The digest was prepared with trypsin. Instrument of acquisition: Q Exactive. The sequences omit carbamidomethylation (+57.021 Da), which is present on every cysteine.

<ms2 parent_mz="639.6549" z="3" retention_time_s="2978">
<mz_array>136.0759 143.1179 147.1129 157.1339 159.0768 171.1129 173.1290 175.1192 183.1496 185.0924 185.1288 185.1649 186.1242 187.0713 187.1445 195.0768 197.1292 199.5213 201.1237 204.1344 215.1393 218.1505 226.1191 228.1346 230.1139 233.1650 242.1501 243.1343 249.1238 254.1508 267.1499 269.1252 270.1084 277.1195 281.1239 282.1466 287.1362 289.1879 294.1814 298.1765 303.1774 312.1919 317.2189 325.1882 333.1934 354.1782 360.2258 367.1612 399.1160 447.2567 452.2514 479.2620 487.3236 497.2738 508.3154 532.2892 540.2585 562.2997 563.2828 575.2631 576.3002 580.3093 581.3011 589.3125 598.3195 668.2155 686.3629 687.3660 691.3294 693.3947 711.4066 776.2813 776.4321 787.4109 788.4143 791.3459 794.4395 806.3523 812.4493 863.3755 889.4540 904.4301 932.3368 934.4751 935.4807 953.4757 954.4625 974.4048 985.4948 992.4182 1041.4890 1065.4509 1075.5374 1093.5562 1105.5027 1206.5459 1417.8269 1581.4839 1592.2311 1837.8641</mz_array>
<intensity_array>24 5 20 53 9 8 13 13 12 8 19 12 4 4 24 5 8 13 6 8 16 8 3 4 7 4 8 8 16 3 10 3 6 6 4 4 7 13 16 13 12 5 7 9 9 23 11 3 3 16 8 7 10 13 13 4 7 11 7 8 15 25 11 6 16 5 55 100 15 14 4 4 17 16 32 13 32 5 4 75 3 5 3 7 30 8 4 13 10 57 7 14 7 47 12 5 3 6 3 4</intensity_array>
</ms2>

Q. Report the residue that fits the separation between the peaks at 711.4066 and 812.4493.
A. Gap 101.0427: threonine (T), residue mass 101.0477.

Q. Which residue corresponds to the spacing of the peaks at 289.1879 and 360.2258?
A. Observed 71.0379, residue mass 71.0371, matched to alanine (A).

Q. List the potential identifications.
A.
1. QGTPITITIEGDDESAAAK - very strong

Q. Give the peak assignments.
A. 147.11 -> y1 | 218.15 -> y2 | 289.19 -> y3 | 360.23 -> y4 | 447.26 -> y5 | 576.30 -> y6 | 691.33 -> y7 | 806.35 -> y8 | 863.38 -> y9 | 992.42 -> y10 | 1105.50 -> y11 | 1206.55 -> y12 | 287.14 -> b3 | 497.27 -> b5 | 598.32 -> b6 | 711.41 -> b7 | 812.45 -> b8 | 201.12 -> y2-NH3 | 974.40 -> y10-H2O | 269.13 -> b3-H2O | 270.11 -> b3-NH3 | 367.16 -> b4-NH3 | 479.26 -> b5-H2O | 580.31 -> b6-H2O | 581.30 -> b6-NH3 | 693.39 -> b7-H2O | 794.44 -> b8-H2O | 230.11 -> internal SAA | 294.18 -> internal TPI-H2O | 312.19 -> internal TPI
Another precursor seems to contribute: ALGTFTPGAQWK [z=2] - 185.13 -> b2 | 242.15 -> b3 | 333.19 -> y2 | 532.29 -> y4 | 589.31 -> y5 | 686.36 -> y6 | 787.41 -> y7 | 934.48 -> y8